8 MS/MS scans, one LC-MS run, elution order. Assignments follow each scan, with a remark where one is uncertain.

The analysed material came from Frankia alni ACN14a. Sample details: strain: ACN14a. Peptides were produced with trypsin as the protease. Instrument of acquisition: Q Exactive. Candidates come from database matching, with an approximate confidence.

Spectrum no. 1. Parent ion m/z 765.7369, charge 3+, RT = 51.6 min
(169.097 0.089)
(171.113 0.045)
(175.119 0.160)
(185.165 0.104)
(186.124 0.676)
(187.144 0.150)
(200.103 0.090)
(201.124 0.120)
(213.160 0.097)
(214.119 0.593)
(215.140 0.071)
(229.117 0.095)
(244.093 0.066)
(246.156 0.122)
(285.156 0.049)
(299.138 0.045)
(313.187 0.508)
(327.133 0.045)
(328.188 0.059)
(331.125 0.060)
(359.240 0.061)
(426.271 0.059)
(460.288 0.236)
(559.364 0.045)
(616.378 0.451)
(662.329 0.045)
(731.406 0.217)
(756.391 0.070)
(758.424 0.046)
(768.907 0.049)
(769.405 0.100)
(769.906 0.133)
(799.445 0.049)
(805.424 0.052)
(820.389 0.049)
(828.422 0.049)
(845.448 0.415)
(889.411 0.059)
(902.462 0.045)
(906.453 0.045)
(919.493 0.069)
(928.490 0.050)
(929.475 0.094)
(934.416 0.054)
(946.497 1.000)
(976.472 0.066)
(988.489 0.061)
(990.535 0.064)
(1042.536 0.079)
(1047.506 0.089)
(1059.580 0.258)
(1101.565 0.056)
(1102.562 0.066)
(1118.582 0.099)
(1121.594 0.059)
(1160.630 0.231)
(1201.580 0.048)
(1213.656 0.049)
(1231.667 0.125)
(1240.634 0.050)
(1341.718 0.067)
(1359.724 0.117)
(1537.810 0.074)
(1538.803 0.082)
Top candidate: AGAGLLPPADGSVVSTTGVSPGLN[+0.9840]R selected as M+1
Estimated confidence: 25%
Next best: DTWVLAAERNPREPALPMAR selected as M+2 (20%)
Measured neutral mass: 2294.189 Da (M+1 peak)
Labelled peaks (best match):
(169.097 0.089) ?
(171.113 0.045) ?
(175.119 0.160) y1
(185.165 0.104) ?
(186.124 0.676) ?
(187.144 0.150) ?
(200.103 0.090) b3
(201.124 0.120) ?
(213.160 0.097) ?
(214.119 0.593) ?
(215.140 0.071) ?
(229.117 0.095) ?
(244.093 0.066) ?
(246.156 0.122) ?
(285.156 0.049) ?
(299.138 0.045) ?
(313.187 0.508) ?
(327.133 0.045) ?
(328.188 0.059) ?
(331.125 0.060) ?
(359.240 0.061) ?
(426.271 0.059) ?
(460.288 0.236) ?
(559.364 0.045) ?
(616.378 0.451) ?
(662.329 0.045) ?
(731.406 0.217) ?
(756.391 0.070) ?
(758.424 0.046) ?
(768.907 0.049) ?
(769.405 0.100) ?
(769.906 0.133) ?
(799.445 0.049) ?
(805.424 0.052) ?
(820.389 0.049) ?
(828.422 0.049) ?
(845.448 0.415) b10-H2O
(889.411 0.059) ?
(902.462 0.045) b11-H2O
(906.453 0.045) y19^2
(919.493 0.069) ?
(928.490 0.050) ?
(929.475 0.094) ?
(934.416 0.054) ?
(946.497 1.000) ?
(976.472 0.066) ?
(988.489 0.061) ?
(990.535 0.064) ?
(1042.536 0.079) ?
(1047.506 0.089) ?
(1059.580 0.258) ?
(1101.565 0.056) ?
(1102.562 0.066) ?
(1118.582 0.099) ?
(1121.594 0.059) ?
(1160.630 0.231) ?
(1201.580 0.048) ?
(1213.656 0.049) ?
(1231.667 0.125) ?
(1240.634 0.050) ?
(1341.718 0.067) ?
(1359.724 0.117) ?
(1537.810 0.074) ?
(1538.803 0.082) ?

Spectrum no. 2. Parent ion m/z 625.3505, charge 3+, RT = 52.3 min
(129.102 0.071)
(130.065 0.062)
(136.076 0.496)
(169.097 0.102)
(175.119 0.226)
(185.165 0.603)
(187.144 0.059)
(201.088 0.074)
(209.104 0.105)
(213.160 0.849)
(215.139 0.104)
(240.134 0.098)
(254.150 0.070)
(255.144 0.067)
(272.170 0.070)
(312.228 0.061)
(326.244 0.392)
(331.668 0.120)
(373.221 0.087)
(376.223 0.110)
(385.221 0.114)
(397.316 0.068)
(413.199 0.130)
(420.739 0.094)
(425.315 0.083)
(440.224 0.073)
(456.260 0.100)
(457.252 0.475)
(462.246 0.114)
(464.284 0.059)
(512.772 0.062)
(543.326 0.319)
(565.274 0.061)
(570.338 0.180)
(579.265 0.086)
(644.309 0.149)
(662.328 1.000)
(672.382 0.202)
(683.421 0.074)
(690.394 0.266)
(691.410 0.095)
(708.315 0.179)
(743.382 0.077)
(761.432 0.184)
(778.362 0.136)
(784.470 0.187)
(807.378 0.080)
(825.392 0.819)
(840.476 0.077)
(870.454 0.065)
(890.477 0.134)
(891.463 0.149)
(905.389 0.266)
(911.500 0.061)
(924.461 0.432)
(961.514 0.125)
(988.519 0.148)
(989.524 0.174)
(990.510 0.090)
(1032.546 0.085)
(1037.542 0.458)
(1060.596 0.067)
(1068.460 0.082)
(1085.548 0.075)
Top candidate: AHPGVPLPAAAEAFGITPR selected as M+2
Estimated confidence: 90%
Chemical formula: C86H134N24O23
Backbone bonds with an ion: 13 of 18
Protein: Proteasome accessory factor C (FRAAL2881, Q0RLS9)
Residues: 20-38
Species: Frankia alni
Measured neutral mass: 1873.030 Da (M+2 peak)
Labelled peaks:
(129.102 0.071) ?
(130.065 0.062) ?
(136.076 0.496) ?
(169.097 0.102) ?
(175.119 0.226) y1
(185.165 0.603) ?
(187.144 0.059) ?
(201.088 0.074) ?
(209.104 0.105) b2
(213.160 0.849) ?
(215.139 0.104) ?
(240.134 0.098) internal PAA
(254.150 0.070) internal PGV
(255.144 0.067) y2-NH3
(272.170 0.070) y2
(312.228 0.061) ?
(326.244 0.392) ?
(331.668 0.120) ?
(373.221 0.087) y3
(376.223 0.110) ?
(385.221 0.114) b8^2
(397.316 0.068) ?
(413.199 0.130) ?
(420.739 0.094) b9^2
(425.315 0.083) ?
(440.224 0.073) ?
(456.260 0.100) b10^2
(457.252 0.475) ?
(462.246 0.114) b5
(464.284 0.059) internal PGVPL
(512.772 0.062) ?
(543.326 0.319) y5
(565.274 0.061) ?
(570.338 0.180) ?
(579.265 0.086) ?
(644.309 0.149) ?
(662.328 1.000) ?
(672.382 0.202) b7
(683.421 0.074) ?
(690.394 0.266) y6
(691.410 0.095) ?
(708.315 0.179) ?
(743.382 0.077) ?
(761.432 0.184) y7
(778.362 0.136) ?
(784.470 0.187) ?
(807.378 0.080) ?
(825.392 0.819) ?
(840.476 0.077) b9
(870.454 0.065) ?
(890.477 0.134) y8
(891.463 0.149) ?
(905.389 0.266) ?
(911.500 0.061) b10
(924.461 0.432) ?
(961.514 0.125) y9
(988.519 0.148) ?
(989.524 0.174) ?
(990.510 0.090) ?
(1032.546 0.085) y10
(1037.542 0.458) ?
(1060.596 0.067) ?
(1068.460 0.082) ?
(1085.548 0.075) ?

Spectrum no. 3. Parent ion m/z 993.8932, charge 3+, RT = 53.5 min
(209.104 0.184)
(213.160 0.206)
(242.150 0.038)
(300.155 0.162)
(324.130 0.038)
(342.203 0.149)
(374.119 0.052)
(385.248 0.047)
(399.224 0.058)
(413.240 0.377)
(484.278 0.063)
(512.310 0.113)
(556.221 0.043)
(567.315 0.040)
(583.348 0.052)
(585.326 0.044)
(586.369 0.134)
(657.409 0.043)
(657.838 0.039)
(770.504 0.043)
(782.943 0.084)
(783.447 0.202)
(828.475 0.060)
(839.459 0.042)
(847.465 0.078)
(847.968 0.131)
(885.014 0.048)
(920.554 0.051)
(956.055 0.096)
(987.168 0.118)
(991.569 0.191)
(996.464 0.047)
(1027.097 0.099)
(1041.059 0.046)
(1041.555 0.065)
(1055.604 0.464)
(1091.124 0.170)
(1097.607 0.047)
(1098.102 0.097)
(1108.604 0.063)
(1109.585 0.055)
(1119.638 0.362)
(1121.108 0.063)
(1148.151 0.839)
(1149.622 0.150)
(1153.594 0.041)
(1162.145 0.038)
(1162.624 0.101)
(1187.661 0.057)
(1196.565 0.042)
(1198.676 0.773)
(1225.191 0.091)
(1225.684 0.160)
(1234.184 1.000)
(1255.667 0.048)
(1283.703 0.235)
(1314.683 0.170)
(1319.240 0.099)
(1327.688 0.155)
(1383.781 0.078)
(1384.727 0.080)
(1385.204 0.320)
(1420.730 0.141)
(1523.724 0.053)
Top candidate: LVEAVATGGAGAAAALGALARPVLAPAHAQQR selected as M+1
Estimated confidence: 99%
Chemical formula: C130H220N42O38
Backbone bonds with an ion: 16 of 31
Protein: Oxidoreductase (FRAAL5341, Q0REX8)
Residues: 276-307
Species: Frankia alni
Measured neutral mass: 2978.658 Da (M+1 peak)
Labelled peaks:
(209.104 0.184) internal AH
(213.160 0.206) b2
(242.150 0.038) internal AVA
(300.155 0.162) internal VEA
(324.130 0.038) ?
(342.203 0.149) b3
(374.119 0.052) ?
(385.248 0.047) ?
(399.224 0.058) internal VEAV
(413.240 0.377) b4
(484.278 0.063) ?
(512.310 0.113) b5
(556.221 0.043) ?
(567.315 0.040) ?
(583.348 0.052) b6
(585.326 0.044) ?
(586.369 0.134) ?
(657.409 0.043) ?
(657.838 0.039) ?
(770.504 0.043) ?
(782.943 0.084) ?
(783.447 0.202) ?
(828.475 0.060) y16^2
(839.459 0.042) ?
(847.465 0.078) ?
(847.968 0.131) ?
(885.014 0.048) y17^2
(920.554 0.051) y18^2
(956.055 0.096) y19^2
(987.168 0.118) ?
(991.569 0.191) y20^2
(996.464 0.047) ?
(1027.097 0.099) y21^2
(1041.059 0.046) ?
(1041.555 0.065) ?
(1055.604 0.464) y22^2
(1091.124 0.170) y23^2
(1097.607 0.047) ?
(1098.102 0.097) ?
(1108.604 0.063) ?
(1109.585 0.055) ?
(1119.638 0.362) y24^2
(1121.108 0.063) ?
(1148.151 0.839) y25^2
(1149.622 0.150) ?
(1153.594 0.041) ?
(1162.145 0.038) b27-NH3^2
(1162.624 0.101) ?
(1187.661 0.057) y11
(1196.565 0.042) ?
(1198.676 0.773) y26^2
(1225.191 0.091) y27-H2O^2
(1225.684 0.160) y27-NH3^2
(1234.184 1.000) y27^2
(1255.667 0.048) ?
(1283.703 0.235) y28^2
(1314.683 0.170) ?
(1319.240 0.099) y29^2
(1327.688 0.155) ?
(1383.781 0.078) y30^2
(1384.727 0.080) ?
(1385.204 0.320) ?
(1420.730 0.141) ?
(1523.724 0.053) ?

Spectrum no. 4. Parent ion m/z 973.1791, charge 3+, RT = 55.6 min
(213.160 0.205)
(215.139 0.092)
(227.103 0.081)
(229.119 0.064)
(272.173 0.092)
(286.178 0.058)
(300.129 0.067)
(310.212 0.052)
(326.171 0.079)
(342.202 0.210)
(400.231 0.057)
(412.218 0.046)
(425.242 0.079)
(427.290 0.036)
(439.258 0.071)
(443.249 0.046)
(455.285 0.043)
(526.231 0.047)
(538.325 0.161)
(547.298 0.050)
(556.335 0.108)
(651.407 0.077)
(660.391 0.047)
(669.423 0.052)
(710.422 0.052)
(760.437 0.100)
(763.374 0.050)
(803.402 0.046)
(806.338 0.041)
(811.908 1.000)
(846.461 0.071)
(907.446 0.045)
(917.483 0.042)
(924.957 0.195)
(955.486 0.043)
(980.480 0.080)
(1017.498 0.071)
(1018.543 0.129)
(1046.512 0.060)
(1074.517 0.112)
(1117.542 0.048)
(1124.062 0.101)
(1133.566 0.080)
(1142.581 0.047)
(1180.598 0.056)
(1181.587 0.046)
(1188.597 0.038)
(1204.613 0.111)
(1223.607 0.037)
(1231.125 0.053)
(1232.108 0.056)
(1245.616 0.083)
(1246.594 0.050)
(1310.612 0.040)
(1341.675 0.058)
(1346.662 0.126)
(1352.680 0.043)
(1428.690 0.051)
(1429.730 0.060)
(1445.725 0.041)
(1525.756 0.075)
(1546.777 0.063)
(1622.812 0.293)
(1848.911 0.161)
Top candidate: IVELTLVNGQPEPPSHADTAWLFQPR selected as M+2
Estimated confidence: 99%
Chemical formula: C133H203N35O39
Backbone bonds with an ion: 20 of 25
Protein: Helicase C-terminal domain-containing protein (FRAAL0262, Q0RU06)
Residues: 245-270
Species: Frankia alni
Measured neutral mass: 2916.515 Da (M+2 peak)
Labelled peaks:
(213.160 0.205) b2
(215.139 0.092) internal LT
(227.103 0.081) internal PE
(229.119 0.064) internal VE
(272.173 0.092) y2
(286.178 0.058) ?
(300.129 0.067) internal NGQ
(310.212 0.052) ?
(326.171 0.079) ?
(342.202 0.210) b3
(400.231 0.057) y3
(412.218 0.046) ?
(425.242 0.079) ?
(427.290 0.036) a4
(439.258 0.071) ?
(443.249 0.046) internal VELT
(455.285 0.043) b4
(526.231 0.047) ?
(538.325 0.161) b5-H2O
(547.298 0.050) y4
(556.335 0.108) b5
(651.407 0.077) b6-H2O
(660.391 0.047) y5
(669.423 0.052) b6
(710.422 0.052) ?
(760.437 0.100) ?
(763.374 0.050) y13^2
(803.402 0.046) y14-NH3^2
(806.338 0.041) ?
(811.908 1.000) y14^2
(846.461 0.071) y6
(907.446 0.045) ?
(917.483 0.042) ?
(924.957 0.195) y16^2
(955.486 0.043) ?
(980.480 0.080) y17-NH3^2
(1017.498 0.071) y18^2
(1018.543 0.129) y8
(1046.512 0.060) ?
(1074.517 0.112) y19^2
(1117.542 0.048) ?
(1124.062 0.101) y20^2
(1133.566 0.080) y9
(1142.581 0.047) ?
(1180.598 0.056) y21^2
(1181.587 0.046) ?
(1188.597 0.038) ?
(1204.613 0.111) y10
(1223.607 0.037) ?
(1231.125 0.053) y22^2
(1232.108 0.056) ?
(1245.616 0.083) ?
(1246.594 0.050) ?
(1310.612 0.040) ?
(1341.675 0.058) y11
(1346.662 0.126) ?
(1352.680 0.043) ?
(1428.690 0.051) y12
(1429.730 0.060) ?
(1445.725 0.041) ?
(1525.756 0.075) y13
(1546.777 0.063) ?
(1622.812 0.293) y14
(1848.911 0.161) y16

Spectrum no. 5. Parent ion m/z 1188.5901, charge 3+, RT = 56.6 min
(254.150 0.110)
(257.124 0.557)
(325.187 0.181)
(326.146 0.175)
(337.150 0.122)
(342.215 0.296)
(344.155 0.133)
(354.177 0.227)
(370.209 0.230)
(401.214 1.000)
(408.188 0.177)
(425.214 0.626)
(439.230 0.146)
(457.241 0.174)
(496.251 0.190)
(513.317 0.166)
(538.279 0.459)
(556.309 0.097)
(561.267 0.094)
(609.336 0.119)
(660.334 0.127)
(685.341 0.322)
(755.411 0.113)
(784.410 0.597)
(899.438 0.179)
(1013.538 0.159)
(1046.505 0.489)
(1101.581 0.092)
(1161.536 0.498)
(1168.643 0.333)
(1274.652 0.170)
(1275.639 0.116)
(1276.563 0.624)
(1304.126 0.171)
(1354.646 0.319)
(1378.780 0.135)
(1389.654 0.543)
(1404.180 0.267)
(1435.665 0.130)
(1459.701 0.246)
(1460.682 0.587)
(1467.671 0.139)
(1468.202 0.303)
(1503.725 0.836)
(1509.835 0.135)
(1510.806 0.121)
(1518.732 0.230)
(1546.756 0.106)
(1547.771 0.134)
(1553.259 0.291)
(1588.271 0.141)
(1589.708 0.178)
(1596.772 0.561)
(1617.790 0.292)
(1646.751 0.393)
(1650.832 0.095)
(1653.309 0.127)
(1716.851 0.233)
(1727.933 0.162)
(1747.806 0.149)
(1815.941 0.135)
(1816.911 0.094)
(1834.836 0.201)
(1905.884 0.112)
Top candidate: GGAALSVAQVTGRPIMFASTGEALDDFDVFHPER selected as M+2
Estimated confidence: 99%
Chemical formula: C157H241N43O50S
Backbone bonds with an ion: 26 of 33
Protein: Signal recognition particle protein (ffh, Q0RDP1)
Residues: 258-291
Species: Frankia alni
Measured neutral mass: 3562.748 Da (M+2 peak)
Labelled peaks:
(254.150 0.110) ?
(257.124 0.557) b4
(325.187 0.181) ?
(326.146 0.175) ?
(337.150 0.122) ?
(342.215 0.296) a5
(344.155 0.133) ?
(354.177 0.227) ?
(370.209 0.230) b5
(401.214 1.000) y3
(408.188 0.177) ?
(425.214 0.626) ?
(439.230 0.146) b6-H2O
(457.241 0.174) b6
(496.251 0.190) ?
(513.317 0.166) ?
(538.279 0.459) y4
(556.309 0.097) b7
(561.267 0.094) ?
(609.336 0.119) b8-H2O
(660.334 0.127) ?
(685.341 0.322) y5
(755.411 0.113) b9
(784.410 0.597) y6
(899.438 0.179) y7
(1013.538 0.159) ?
(1046.505 0.489) y8
(1101.581 0.092) ?
(1161.536 0.498) y9
(1168.643 0.333) b13
(1274.652 0.170) ?
(1275.639 0.116) ?
(1276.563 0.624) y10
(1304.126 0.171) y23^2
(1354.646 0.319) y24^2
(1378.780 0.135) b15
(1389.654 0.543) y11
(1404.180 0.267) y25^2
(1435.665 0.130) ?
(1459.701 0.246) y26-NH3^2
(1460.682 0.587) y12
(1467.671 0.139) ?
(1468.202 0.303) y26^2
(1503.725 0.836) y27^2
(1509.835 0.135) b16
(1510.806 0.121) ?
(1518.732 0.230) ?
(1546.756 0.106) ?
(1547.771 0.134) ?
(1553.259 0.291) y28^2
(1588.271 0.141) y29-NH3^2
(1589.708 0.178) y13
(1596.772 0.561) y29^2
(1617.790 0.292) ?
(1646.751 0.393) y14
(1650.832 0.095) ?
(1653.309 0.127) y30^2
(1716.851 0.233) ?
(1727.933 0.162) b18
(1747.806 0.149) y15
(1815.941 0.135) ?
(1816.911 0.094) ?
(1834.836 0.201) y16
(1905.884 0.112) y17

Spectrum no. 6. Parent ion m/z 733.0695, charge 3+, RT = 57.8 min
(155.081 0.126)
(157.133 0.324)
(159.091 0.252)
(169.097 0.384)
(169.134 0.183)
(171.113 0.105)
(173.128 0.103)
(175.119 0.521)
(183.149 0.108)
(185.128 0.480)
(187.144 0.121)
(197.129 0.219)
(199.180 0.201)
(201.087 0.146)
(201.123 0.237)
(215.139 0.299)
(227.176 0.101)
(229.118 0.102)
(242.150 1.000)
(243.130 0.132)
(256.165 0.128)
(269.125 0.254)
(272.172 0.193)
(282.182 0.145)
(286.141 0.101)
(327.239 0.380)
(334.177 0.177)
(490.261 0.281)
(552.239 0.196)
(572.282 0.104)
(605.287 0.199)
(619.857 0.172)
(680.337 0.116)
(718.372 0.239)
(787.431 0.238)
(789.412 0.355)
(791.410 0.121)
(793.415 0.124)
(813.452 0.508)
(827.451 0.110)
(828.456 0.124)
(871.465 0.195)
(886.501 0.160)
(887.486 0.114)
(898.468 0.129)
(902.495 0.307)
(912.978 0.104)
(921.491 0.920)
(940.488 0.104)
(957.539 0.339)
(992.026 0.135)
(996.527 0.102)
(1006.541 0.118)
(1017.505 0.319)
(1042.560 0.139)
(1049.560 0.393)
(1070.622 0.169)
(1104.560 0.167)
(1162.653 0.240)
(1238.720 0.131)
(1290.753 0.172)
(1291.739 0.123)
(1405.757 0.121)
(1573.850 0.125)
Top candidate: IAGLPGNPADKLFLALDSVER selected as M+1
Estimated confidence: 85%
Chemical formula: C99H162N26O30
Backbone bonds with an ion: 14 of 20
Protein: TetR family transcriptional regulator (FRAAL1261, Q0RR98)
Residues: 75-95
Species: Frankia alni
Measured neutral mass: 2196.187 Da (M+1 peak)
Labelled peaks:
(155.081 0.126) internal PG
(157.133 0.324) a2
(159.091 0.252) ?
(169.097 0.384) internal PA
(169.134 0.183) ?
(171.113 0.105) internal GL
(173.128 0.103) ?
(175.119 0.521) y1
(183.149 0.108) ?
(185.128 0.480) b2
(187.144 0.121) ?
(197.129 0.219) ?
(199.180 0.201) ?
(201.087 0.146) ?
(201.123 0.237) internal LD-CO
(215.139 0.299) ?
(227.176 0.101) ?
(229.118 0.102) internal LD
(242.150 1.000) b3
(243.130 0.132) ?
(256.165 0.128) ?
(269.125 0.254) internal PGN
(272.172 0.193) ?
(282.182 0.145) ?
(286.141 0.101) ?
(327.239 0.380) ?
(334.177 0.177) ?
(490.261 0.281) y4
(552.239 0.196) internal PGNPAD
(572.282 0.104) ?
(605.287 0.199) y5
(619.857 0.172) ?
(680.337 0.116) ?
(718.372 0.239) y6
(787.431 0.238) y14^2
(789.412 0.355) y7
(791.410 0.121) ?
(793.415 0.124) ?
(813.452 0.508) ?
(827.451 0.110) ?
(828.456 0.124) ?
(871.465 0.195) ?
(886.501 0.160) ?
(887.486 0.114) ?
(898.468 0.129) ?
(902.495 0.307) y8
(912.978 0.104) y17-NH3^2
(921.491 0.920) y17^2
(940.488 0.104) ?
(957.539 0.339) ?
(992.026 0.135) ?
(996.527 0.102) ?
(1006.541 0.118) y19^2
(1017.505 0.319) ?
(1042.560 0.139) ?
(1049.560 0.393) y9
(1070.622 0.169) ?
(1104.560 0.167) ?
(1162.653 0.240) y10
(1238.720 0.131) ?
(1290.753 0.172) y11
(1291.739 0.123) ?
(1405.757 0.121) y12
(1573.850 0.125) y14

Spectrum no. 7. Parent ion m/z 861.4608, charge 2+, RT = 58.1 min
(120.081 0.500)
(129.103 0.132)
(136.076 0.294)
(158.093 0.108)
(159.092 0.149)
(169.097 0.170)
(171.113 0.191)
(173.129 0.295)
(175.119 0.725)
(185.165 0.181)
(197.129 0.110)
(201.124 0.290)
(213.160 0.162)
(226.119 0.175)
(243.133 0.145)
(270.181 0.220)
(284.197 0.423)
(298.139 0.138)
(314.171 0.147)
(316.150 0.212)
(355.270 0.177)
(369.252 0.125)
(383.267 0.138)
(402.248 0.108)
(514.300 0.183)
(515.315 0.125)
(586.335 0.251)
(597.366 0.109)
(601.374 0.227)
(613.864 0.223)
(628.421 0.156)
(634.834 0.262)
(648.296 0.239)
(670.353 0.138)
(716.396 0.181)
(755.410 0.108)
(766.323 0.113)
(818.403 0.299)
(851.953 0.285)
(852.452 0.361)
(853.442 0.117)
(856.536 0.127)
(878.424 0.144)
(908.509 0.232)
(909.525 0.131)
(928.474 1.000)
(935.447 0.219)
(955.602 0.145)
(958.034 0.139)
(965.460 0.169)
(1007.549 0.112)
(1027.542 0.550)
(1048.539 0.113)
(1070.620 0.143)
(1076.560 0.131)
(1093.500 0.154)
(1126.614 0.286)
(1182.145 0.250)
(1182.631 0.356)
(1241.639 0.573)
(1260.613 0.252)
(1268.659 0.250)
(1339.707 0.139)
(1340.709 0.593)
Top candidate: MSFERDVVELLGGLR selected as M+1
Estimated confidence: 99%
Chemical formula: C75H125N21O23S
Backbone bonds with an ion: 7 of 14
Protein: Chorismate synthase (aroC, Q0RF70)
Residues: 50-64
Species: Frankia alni
Measured neutral mass: 1720.907 Da (M+1 peak)
Labelled peaks:
(120.081 0.500) immonium F
(129.103 0.132) ?
(136.076 0.294) ?
(158.093 0.108) y1-NH3
(159.092 0.149) ?
(169.097 0.170) ?
(171.113 0.191) ?
(173.129 0.295) ?
(175.119 0.725) y1
(185.165 0.181) ?
(197.129 0.110) ?
(201.124 0.290) ?
(213.160 0.162) ?
(226.119 0.175) ?
(243.133 0.145) ?
(270.181 0.220) ?
(284.197 0.423) internal LLG
(298.139 0.138) ?
(314.171 0.147) internal DVV
(316.150 0.212) ?
(355.270 0.177) ?
(369.252 0.125) ?
(383.267 0.138) ?
(402.248 0.108) y4
(514.300 0.183) ?
(515.315 0.125) ?
(586.335 0.251) ?
(597.366 0.109) ?
(601.374 0.227) ?
(613.864 0.223) y11^2
(628.421 0.156) y6
(634.834 0.262) ?
(648.296 0.239) ?
(670.353 0.138) ?
(716.396 0.181) ?
(755.410 0.108) ?
(766.323 0.113) b6
(818.403 0.299) ?
(851.953 0.285) prec-H2O^2
(852.452 0.361) prec-NH3^2
(853.442 0.117) ?
(856.536 0.127) y8
(878.424 0.144) ?
(908.509 0.232) ?
(909.525 0.131) ?
(928.474 1.000) ?
(935.447 0.219) ?
(955.602 0.145) y9
(958.034 0.139) ?
(965.460 0.169) ?
(1007.549 0.112) ?
(1027.542 0.550) ?
(1048.539 0.113) ?
(1070.620 0.143) y10
(1076.560 0.131) ?
(1093.500 0.154) b9
(1126.614 0.286) ?
(1182.145 0.250) ?
(1182.631 0.356) ?
(1241.639 0.573) ?
(1260.613 0.252) ?
(1268.659 0.250) ?
(1339.707 0.139) ?
(1340.709 0.593) ?

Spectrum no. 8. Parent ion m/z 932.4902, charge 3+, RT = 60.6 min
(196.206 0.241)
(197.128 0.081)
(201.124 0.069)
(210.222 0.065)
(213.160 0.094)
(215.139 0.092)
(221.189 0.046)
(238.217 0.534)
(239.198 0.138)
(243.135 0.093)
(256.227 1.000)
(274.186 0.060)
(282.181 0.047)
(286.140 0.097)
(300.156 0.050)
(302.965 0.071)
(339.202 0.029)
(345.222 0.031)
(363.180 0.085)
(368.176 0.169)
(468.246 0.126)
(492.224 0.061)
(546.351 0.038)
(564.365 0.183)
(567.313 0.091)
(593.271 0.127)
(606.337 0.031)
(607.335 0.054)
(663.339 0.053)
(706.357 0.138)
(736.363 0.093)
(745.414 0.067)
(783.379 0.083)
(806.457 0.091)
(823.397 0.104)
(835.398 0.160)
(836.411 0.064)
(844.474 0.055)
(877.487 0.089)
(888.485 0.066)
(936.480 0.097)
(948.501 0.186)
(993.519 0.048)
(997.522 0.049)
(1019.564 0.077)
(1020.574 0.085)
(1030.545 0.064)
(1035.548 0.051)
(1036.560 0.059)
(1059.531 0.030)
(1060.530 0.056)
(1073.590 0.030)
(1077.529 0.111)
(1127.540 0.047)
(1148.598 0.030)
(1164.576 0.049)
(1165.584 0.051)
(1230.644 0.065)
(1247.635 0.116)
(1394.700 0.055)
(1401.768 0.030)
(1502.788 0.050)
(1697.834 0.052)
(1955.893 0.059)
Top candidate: VLFSTDPEGLVATTLTEAAASLANFVR selected as M+2
Estimated confidence: 85%
Chemical formula: C125H201N31O41
Backbone bonds with an ion: 9 of 26
Protein: Adenylate cyclase (FRAAL0057, Q0RUJ9)
Residues: 737-763
Species: Frankia alni
Measured neutral mass: 2794.449 Da (M+2 peak)
Labelled peaks:
(196.206 0.241) ?
(197.128 0.081) ?
(201.124 0.069) ?
(210.222 0.065) ?
(213.160 0.094) b2
(215.139 0.092) ?
(221.189 0.046) ?
(238.217 0.534) ?
(239.198 0.138) ?
(243.135 0.093) ?
(256.227 1.000) ?
(274.186 0.060) y2
(282.181 0.047) ?
(286.140 0.097) ?
(300.156 0.050) ?
(302.965 0.071) ?
(339.202 0.029) ?
(345.222 0.031) ?
(363.180 0.085) ?
(368.176 0.169) ?
(468.246 0.126) ?
(492.224 0.061) ?
(546.351 0.038) ?
(564.365 0.183) ?
(567.313 0.091) ?
(593.271 0.127) ?
(606.337 0.031) y5
(607.335 0.054) y5 isotope
(663.339 0.053) b6
(706.357 0.138) ?
(736.363 0.093) ?
(745.414 0.067) ?
(783.379 0.083) ?
(806.457 0.091) y7
(823.397 0.104) ?
(835.398 0.160) ?
(836.411 0.064) ?
(844.474 0.055) ?
(877.487 0.089) y8
(888.485 0.066) ?
(936.480 0.097) ?
(948.501 0.186) ?
(993.519 0.048) ?
(997.522 0.049) ?
(1019.564 0.077) y10
(1020.574 0.085) y10 isotope
(1030.545 0.064) ?
(1035.548 0.051) ?
(1036.560 0.059) ?
(1059.531 0.030) b10
(1060.530 0.056) b10 isotope
(1073.590 0.030) ?
(1077.529 0.111) ?
(1127.540 0.047) ?
(1148.598 0.030) y11
(1164.576 0.049) ?
(1165.584 0.051) y23-NH3^2
(1230.644 0.065) ?
(1247.635 0.116) ?
(1394.700 0.055) ?
(1401.768 0.030) ?
(1502.788 0.050) ?
(1697.834 0.052) ?
(1955.893 0.059) ?